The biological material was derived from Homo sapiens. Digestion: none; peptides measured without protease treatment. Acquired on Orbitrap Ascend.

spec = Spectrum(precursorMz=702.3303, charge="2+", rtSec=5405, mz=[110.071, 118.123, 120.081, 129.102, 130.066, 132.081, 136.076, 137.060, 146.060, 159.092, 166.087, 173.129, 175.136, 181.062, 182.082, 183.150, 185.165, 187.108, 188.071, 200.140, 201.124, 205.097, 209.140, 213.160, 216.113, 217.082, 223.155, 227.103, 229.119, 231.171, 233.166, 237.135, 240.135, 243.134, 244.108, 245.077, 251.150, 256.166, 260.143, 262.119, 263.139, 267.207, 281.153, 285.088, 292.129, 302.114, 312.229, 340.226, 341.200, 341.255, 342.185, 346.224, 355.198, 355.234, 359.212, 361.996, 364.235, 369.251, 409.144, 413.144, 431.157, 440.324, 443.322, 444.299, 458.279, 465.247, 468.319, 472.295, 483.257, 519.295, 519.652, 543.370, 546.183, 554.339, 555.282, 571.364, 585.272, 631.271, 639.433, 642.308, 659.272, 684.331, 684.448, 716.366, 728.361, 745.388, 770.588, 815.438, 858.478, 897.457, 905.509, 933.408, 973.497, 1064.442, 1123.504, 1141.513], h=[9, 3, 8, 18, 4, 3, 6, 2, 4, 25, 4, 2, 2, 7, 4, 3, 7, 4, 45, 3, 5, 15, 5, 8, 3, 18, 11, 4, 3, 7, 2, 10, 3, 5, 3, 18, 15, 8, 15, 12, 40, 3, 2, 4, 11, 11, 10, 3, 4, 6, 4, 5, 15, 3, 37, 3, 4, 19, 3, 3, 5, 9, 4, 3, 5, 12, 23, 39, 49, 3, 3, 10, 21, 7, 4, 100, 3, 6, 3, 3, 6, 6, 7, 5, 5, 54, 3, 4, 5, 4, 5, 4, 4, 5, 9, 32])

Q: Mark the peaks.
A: 166.087 = y1 +F, 263.139 = y2 +P, 519.295 = y4 +KQ, 745.388 = y6 +PE, 858.478 = y7 +I, 973.497 = y8 +D, 245.077 = b2 +DE, 431.157 = b3 +W, 546.183 = b4 +D, 659.272 = b5 +I, 1141.513 = b9, 728.361 = y6-NH3, 413.144 = b3-H2O, 1123.504 = b9-H2O, 217.082 = a2, 631.271 = a5, 355.198 = internal PEK, 483.257 = internal PEKQ, 120.081 = immonium F, 159.092 = immonium W

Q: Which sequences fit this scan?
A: DEWDIPEKQPF
Posterior probability: 99%